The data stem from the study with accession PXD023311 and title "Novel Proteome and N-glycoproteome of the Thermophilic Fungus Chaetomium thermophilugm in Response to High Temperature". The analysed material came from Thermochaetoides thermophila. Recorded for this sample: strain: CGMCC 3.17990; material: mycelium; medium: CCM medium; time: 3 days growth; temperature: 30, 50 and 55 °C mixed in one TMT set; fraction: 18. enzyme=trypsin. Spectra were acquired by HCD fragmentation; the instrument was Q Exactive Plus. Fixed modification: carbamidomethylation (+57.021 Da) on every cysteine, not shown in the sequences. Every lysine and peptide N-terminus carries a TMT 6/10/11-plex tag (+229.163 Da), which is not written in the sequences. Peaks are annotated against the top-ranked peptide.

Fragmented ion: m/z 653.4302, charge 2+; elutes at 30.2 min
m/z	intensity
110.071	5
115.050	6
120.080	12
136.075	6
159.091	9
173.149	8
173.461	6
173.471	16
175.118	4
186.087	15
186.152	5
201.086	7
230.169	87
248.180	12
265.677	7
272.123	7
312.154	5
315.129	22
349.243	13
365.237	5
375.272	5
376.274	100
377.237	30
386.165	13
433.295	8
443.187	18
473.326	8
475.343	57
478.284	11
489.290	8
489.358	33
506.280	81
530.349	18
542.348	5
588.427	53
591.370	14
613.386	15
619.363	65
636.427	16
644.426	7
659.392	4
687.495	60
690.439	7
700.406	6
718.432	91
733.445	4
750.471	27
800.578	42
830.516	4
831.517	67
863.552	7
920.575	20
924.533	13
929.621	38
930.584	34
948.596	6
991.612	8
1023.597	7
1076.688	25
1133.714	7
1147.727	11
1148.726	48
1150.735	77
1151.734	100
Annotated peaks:
mz,ion
376.274,y1 +K
475.343,y2 +V
588.427,y3 +I
687.495,y4 +V
800.578,y5 +I
929.621,y6 +E
377.237,b1 +F
506.280,b2 +E
619.363,b3 +I
718.432,b4 +V
831.517,b5 +I
930.584,b6 +V
349.243,a1
478.284,a2
591.370,a3
690.439,a4
644.426,precursor-H2O^2
120.080,Imm-F
230.169,cleaved tag
Match: FEIVIVK, 99%
Modifications: only the fixed ones | Theoretical neutral mass: 1304.8474 Da | Precursor mass error: -1.2 ppm | Intensity explained: 56% | Backbone bonds with an ion: 6 of 6 | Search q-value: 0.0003 | Protein match: non-specific serine/threonine protein kinase (CTHT_0041130, G0SA62) | Measured neutral mass: 1304.846 Da | Order taken from the database: none